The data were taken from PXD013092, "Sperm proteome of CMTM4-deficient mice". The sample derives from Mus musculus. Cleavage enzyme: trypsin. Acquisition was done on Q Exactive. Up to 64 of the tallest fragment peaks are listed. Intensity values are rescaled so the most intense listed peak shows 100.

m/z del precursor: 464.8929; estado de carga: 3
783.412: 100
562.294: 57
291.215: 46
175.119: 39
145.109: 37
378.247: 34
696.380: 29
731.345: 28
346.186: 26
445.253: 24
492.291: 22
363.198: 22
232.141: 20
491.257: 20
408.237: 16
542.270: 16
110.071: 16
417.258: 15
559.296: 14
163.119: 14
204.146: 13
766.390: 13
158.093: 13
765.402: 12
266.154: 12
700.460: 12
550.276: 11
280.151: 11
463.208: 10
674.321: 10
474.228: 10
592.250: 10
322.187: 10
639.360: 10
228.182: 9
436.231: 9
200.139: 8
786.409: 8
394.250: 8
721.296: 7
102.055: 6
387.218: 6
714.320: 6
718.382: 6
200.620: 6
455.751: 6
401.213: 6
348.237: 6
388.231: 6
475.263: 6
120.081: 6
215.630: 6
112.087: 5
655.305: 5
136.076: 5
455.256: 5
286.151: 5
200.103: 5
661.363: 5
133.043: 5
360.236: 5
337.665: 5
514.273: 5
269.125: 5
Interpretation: [iTRAQ4plex]-ERELEEC[Carbamidomethyl]QR
Conf.: 0.99
Calculated monoisotopic mass: 1391.6585 Da | Share of listed intensity explained: 31% | Cleavages seen: 6 of 8 | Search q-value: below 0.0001 | Protein: E3 ubiquitin-protein ligase CHIP (Stub1, Q9WUD1) | Species: Mus musculus | Measured neutral mass: 1391.657 Da | Order taken from the database: E1-R2, C7-Q8
Peak labels: 175.119 y1 | 463.208 y3 | 592.250 y4 | 721.296 y5 | 215.630 b2^2 | 559.296 b3 | 280.151 b3^2 | 401.213 b5^2 | 158.093 y1-NH3 | 286.151 y2-NH3 | 542.270 b3-NH3 | 783.412 b5-H2O | 102.055 E immonium | 112.087 R-NH3 immonium | 133.043 C(cam) immonium | 145.109 intact tag